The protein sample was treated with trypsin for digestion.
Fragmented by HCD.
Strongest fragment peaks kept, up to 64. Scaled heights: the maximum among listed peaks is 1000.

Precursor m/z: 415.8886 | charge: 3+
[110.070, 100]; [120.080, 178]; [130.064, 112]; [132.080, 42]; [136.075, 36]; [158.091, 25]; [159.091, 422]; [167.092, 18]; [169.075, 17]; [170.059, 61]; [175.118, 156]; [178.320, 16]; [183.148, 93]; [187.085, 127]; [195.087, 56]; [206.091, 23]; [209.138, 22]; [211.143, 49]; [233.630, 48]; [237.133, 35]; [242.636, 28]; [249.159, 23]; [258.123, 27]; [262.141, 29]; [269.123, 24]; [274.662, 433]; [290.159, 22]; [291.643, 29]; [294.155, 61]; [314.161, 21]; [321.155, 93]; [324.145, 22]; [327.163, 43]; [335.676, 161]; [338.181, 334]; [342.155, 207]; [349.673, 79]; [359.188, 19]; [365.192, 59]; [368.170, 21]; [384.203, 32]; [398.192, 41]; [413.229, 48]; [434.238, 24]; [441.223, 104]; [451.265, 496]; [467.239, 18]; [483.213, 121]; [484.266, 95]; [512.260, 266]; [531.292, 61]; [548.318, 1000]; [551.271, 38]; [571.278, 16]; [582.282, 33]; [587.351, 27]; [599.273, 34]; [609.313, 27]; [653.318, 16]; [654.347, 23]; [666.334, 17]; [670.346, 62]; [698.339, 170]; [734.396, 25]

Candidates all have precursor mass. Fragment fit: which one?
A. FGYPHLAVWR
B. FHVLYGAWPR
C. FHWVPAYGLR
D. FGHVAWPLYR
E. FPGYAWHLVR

D.

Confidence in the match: almost certain
Annotated peaks: 110.070 -> Imm-H | 120.080 -> Imm-F | 136.075 -> Imm-Y | 158.091 -> y(1)-NH3 | 159.091 -> Imm-W | 167.092 -> int GH-CO | 175.118 -> y(1) | 183.148 -> int PL-CO | 187.085 -> b(2)-H2O | 195.087 -> int GH | 209.138 -> int HV-CO | 211.143 -> int PL | 237.133 -> int HV | 258.123 -> int AW | 274.662 -> y(4)++ | 294.155 -> int GHV | 314.161 -> a(3) | 321.155 -> y(2)-NH3 | 324.145 -> b(3)-H2O | 338.181 -> y(2) | 342.155 -> b(3) | 349.673 -> b(6)++ | 359.188 -> y(5)-NH3++ | 365.192 -> int GHVA | 413.229 -> a(4) | 434.238 -> y(3)-NH3 | 441.223 -> b(4) | 451.265 -> y(3) | 484.266 -> a(5) | 512.260 -> b(5) | 531.292 -> y(4)-NH3 | 548.318 -> y(4) | 670.346 -> a(6) | 698.339 -> b(6) | 734.396 -> y(5)